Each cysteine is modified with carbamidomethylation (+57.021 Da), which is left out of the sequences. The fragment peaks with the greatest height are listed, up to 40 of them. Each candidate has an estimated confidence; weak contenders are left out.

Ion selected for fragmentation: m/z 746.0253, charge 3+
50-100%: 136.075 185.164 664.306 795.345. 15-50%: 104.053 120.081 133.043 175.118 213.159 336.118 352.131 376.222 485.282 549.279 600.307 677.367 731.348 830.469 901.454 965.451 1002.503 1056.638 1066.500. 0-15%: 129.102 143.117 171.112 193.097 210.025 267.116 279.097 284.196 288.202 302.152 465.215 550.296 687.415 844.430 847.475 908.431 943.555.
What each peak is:
104.053,Imm-M
133.043,Imm-C(cam)
136.075,Imm-Y
143.117,internal GL-CO
171.112,internal GL
175.118,y1
185.164,a2
213.159,b2
284.196,internal GLL
288.202,y2
302.152,internal MGL
352.131,internal YMG
376.222,b3
465.215,internal YMGL
485.282,y4-CH4SO
549.279,y4
600.307,y5-CH4SO
664.306,y5
677.367,b6
731.348,y6-CH4SO
795.345,y6
844.430,y7-CH4SO
847.475,b8
901.454,y8-CH4SO
908.431,y7
965.451,y8
1002.503,y9-CH4SO
1066.500,y9
Call: LVYMGLLGYCTGLMDNM[Oxidation]LR, 0.99
PTMs: oxidation on M17
Chemical formula: C97H158N24O28S4
Error: -0.9 ppm
Share of listed intensity explained: 82%
Backbone bonds with an ion: 12 of 18
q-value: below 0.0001
Source protein: NADH dehydrogenase [ubiquinone] 1 subunit C2 (Ndufc2, Q9CQ54)
Position in protein: 31-49
Stretches of unproven order: L1-V2, M4-L6, L7-G8, Y9-C10, N16-M17

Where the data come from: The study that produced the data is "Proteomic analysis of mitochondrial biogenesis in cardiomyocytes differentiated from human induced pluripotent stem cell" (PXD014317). Species in the dataset: Homo sapiens and Mus musculus. The study asks which mitochondrial pathways and regulators change during differentiation and maturation of cardiomyocytes derived from human induced pluripotent stem cells. Mitochondria-enriched protein extracts from cardiomyocytes made from cardiac-fibroblast- or dermal-fibroblast-derived iPSC lines were profiled at several differentiation days (about 12 to 115), and neonatal and adult mouse hearts were profiled for comparison. Experimental condition: material: heart; time: adult (90 days); extract: mitochondria-enriched protein extract. Protease: trypsin. Acquisition instrument: Q Exactive.